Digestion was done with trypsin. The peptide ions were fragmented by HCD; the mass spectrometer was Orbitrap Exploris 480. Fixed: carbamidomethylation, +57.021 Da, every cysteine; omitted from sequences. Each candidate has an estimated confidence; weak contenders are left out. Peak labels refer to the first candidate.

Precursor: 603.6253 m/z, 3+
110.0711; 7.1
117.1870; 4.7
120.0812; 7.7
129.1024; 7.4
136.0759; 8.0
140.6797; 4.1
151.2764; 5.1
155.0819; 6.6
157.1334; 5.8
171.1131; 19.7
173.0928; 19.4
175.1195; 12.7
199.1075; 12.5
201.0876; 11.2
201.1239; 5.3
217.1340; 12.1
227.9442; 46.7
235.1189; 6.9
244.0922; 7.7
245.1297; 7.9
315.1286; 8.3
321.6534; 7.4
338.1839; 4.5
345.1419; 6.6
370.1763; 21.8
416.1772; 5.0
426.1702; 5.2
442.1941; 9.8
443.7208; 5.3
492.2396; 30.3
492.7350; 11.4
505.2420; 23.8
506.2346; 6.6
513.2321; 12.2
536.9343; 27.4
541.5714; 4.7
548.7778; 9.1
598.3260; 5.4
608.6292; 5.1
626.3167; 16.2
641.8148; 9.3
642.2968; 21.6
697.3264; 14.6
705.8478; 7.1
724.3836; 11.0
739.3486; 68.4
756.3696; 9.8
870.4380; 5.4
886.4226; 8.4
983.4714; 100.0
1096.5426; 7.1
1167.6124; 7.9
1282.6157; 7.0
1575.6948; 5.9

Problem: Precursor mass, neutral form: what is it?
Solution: 1807.854 Da, found by subtracting 1.00728 from the m/z and multiplying the difference by 3.

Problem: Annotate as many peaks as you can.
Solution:
ion	m/z
y1	175.1195
y5	505.2420
y6	642.2968
y6^2	321.6534
y7	739.3486
y7^2	370.1763
y8	886.4226
y8^2	443.7208
y9	983.4714
y9^2	492.2396
y10	1096.5426
y10^2	548.7778
y11	1167.6124
y12	1282.6157
y12^2	641.8148
y13^2	705.8478
y14^2	756.3696
y15^3	536.9343
b2	201.0876
y13-NH3^2	697.3264
a2	173.0928
internal PT-CO	171.1131
internal PT	199.1075
internal PF-CO	217.1340
internal PH	235.1189
internal QN[+0.9840]	244.0922
internal PF	245.1297
internal QN[+0.9840]A	315.1286
internal TQN[+0.9840]	345.1419
internal TQN[+0.9840]A	416.1772
internal PTQN[+0.9840]	442.1941
internal PTQN[+0.9840]A	513.2321
internal PTQN[+0.9840]AL	626.3167
imm. H	110.0711
imm. F	120.0812

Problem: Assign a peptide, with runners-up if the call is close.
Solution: AEPTQN[+0.9840]ALPFPHSAGDR
Match confidence: 0.95